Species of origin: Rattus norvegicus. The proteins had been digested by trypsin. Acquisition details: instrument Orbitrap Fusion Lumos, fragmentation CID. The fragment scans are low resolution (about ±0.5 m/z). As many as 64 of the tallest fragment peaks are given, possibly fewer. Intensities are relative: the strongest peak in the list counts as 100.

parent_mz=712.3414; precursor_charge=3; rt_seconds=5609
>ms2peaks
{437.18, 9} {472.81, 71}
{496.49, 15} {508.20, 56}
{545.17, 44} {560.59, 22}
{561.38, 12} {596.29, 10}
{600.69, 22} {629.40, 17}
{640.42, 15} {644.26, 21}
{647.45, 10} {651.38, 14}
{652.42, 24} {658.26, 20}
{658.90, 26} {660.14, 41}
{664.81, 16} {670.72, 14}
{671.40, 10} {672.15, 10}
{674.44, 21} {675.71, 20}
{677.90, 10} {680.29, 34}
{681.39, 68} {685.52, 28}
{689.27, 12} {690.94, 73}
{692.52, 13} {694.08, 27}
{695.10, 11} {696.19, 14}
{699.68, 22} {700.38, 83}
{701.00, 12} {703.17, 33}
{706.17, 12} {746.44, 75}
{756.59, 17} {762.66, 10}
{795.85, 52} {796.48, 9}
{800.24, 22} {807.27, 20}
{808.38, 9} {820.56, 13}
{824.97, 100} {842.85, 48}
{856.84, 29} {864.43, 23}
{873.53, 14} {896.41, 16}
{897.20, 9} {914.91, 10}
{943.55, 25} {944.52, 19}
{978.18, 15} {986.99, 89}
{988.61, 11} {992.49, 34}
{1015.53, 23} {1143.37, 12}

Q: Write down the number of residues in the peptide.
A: Length: 19 residues.

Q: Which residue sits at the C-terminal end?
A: That is glycine (G).

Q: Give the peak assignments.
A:
m/z 545.17: y6
m/z 644.26: y7 +V
m/z 807.27: y8 +Y
m/z 992.49: y10 +GQ
m/z 596.29: y12 2+ +AQ
m/z 696.19: y14 2+ +QA
m/z 873.53: b6
m/z 1015.53: b8 +AA
m/z 664.81: b11 2+ +QGQ
m/z 746.44: b12 2+ +Y
m/z 795.85: b13 2+ +V
m/z 864.43: b14 2+ +H
m/z 914.91: b15 2+ +T
m/z 943.55: b16 2+ +G
m/z 986.99: b17 2+ +S
m/z 808.38: y8 isotope

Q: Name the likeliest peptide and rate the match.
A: {"[+229.1629]-AVANC[+57.0215]QAAQGQYVHTGSSG": "secure, 99%"}

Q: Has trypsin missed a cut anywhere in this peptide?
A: No missed sites.

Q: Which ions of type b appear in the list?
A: b6, b8, b11, b12, b13, b14, b15, b16 and b17.

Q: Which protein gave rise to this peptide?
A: Fructose-bisphosphate aldolase B (Aldob, P00884), residues 332 to 350.

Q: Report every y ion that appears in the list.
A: y6, y7, y8, y10, y12 and y14.